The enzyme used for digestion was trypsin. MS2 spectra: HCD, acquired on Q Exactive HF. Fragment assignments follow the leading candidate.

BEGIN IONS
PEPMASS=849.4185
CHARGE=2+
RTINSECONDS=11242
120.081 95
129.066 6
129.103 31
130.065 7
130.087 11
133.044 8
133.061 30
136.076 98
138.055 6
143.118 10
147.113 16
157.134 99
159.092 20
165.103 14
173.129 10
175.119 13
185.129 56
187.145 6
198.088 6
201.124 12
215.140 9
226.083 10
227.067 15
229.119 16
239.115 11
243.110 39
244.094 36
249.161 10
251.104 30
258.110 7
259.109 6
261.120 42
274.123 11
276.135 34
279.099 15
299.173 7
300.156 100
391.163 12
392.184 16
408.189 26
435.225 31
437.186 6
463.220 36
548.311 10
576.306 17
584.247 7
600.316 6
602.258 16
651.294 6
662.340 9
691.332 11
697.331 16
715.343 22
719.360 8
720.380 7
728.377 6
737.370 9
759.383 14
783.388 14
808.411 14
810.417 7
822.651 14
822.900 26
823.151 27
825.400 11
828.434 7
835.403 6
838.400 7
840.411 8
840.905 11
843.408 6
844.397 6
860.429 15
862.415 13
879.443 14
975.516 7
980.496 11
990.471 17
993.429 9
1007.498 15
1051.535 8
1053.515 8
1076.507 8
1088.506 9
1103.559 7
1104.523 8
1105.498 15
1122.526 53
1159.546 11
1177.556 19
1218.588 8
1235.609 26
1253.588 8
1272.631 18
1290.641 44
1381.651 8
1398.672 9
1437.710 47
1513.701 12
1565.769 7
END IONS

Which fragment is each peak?
120.081 = F immonium, 133.061 = y1, 136.076 = Y immonium, 157.134 = a2, 185.129 = b2, 187.145 = TL-CO internal, 201.124 = LD-CO internal, 215.140 = TL internal, 229.119 = LD internal, 239.115 = TH internal, 243.110 = y2-H2O, 244.094 = y2-NH3, 251.104 = DY-CO internal, 261.120 = y2, 276.135 = FQ internal, 279.099 = DY internal, 300.156 = b3, 391.163 = y3-NH3, 392.184 = LDY internal, 408.189 = y3, 435.225 = a4, 463.220 = b4, 548.311 = a5, 576.306 = b5, 691.332 = b6, 719.360 = b12++, 759.383 = y6, 783.388 = b13++, 838.400 = b7, 840.411 = precursor-H2O++, 840.905 = precursor-NH3++, 843.408 = y7-NH3, 860.429 = y7, 990.471 = y8-NH3, 1007.498 = y8, 1076.507 = b9, 1104.523 = y9-H2O, 1105.498 = y9-NH3, 1122.526 = y9, 1159.546 = b10-H2O, 1177.556 = b10, 1218.588 = y10-NH3, 1235.609 = y10, 1272.631 = b11-H2O, 1290.641 = b11, 1381.651 = y11-NH3, 1398.672 = y11, 1437.710 = b12, 1513.701 = y12, 1565.769 = b13

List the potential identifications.
ALDYIDFTHTLFQN, probability 99%

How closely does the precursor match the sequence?
Using the theoretical m/z of 849.4121, one obtains an error of +7.5 ppm.

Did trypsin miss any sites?
No.